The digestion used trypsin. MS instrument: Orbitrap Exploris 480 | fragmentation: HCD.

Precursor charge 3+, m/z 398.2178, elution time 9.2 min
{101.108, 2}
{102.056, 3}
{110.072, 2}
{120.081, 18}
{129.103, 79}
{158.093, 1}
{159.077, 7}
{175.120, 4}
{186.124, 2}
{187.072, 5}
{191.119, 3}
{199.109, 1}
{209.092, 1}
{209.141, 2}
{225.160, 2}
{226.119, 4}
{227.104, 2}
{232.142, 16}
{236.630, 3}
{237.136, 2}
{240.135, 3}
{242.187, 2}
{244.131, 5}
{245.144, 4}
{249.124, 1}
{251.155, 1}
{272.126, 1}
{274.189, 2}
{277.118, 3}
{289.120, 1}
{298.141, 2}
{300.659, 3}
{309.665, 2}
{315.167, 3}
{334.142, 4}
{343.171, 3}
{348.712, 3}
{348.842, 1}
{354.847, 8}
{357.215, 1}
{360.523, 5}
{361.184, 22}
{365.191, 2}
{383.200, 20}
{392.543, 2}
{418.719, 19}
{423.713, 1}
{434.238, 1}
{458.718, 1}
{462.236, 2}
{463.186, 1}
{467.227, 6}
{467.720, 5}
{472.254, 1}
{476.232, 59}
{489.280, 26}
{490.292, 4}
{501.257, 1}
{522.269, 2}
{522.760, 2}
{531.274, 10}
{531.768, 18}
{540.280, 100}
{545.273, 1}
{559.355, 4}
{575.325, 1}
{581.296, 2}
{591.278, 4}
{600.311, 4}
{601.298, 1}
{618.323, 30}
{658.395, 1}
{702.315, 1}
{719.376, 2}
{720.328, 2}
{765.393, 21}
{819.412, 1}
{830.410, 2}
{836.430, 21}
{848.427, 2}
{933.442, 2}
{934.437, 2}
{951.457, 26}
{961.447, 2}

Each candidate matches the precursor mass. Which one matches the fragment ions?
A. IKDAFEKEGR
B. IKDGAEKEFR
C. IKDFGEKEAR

Option A.

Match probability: 99%
Labelled peaks: 101.11 immonium K, 102.06 immonium E, 120.08 immonium F, 158.09 y1-NH3, 159.08 int(DA-CO), 175.12 y1, 187.07 int(DA), 225.16 b2-NH3, 232.14 y2, 236.63 y4-NH3^2+, 242.19 b2, 244.13 int(KD), 245.14 y4^2+, 249.12 int(FE-CO), 277.12 int(FE), 300.66 y5-H2O^2+, 309.67 y5^2+, 315.17 int(KDA), 334.14 int(DAF), 343.17 y3-H2O, 357.22 b3, 360.52 y9^3+, 361.18 y3, 383.20 y6^2+, 392.54 p-NH3^3+, 418.72 y7^2+, 462.24 int(KDAF), 463.19 int(DAFE), 467.23 y8-H2O^2+, 467.72 y8-NH3^2+, 472.25 y4-NH3, 476.23 y8^2+, 489.28 y4, 501.26 b9-NH3^2+, 531.27 y9-H2O^2+, 531.77 y9-NH3^2+, 540.28 y9^2+, 575.33 b5, 600.31 y5-H2O, 601.30 y5-NH3, 618.32 y5, 765.39 y6, 836.43 y7, 933.44 y8-H2O, 934.44 y8-NH3, 951.46 y8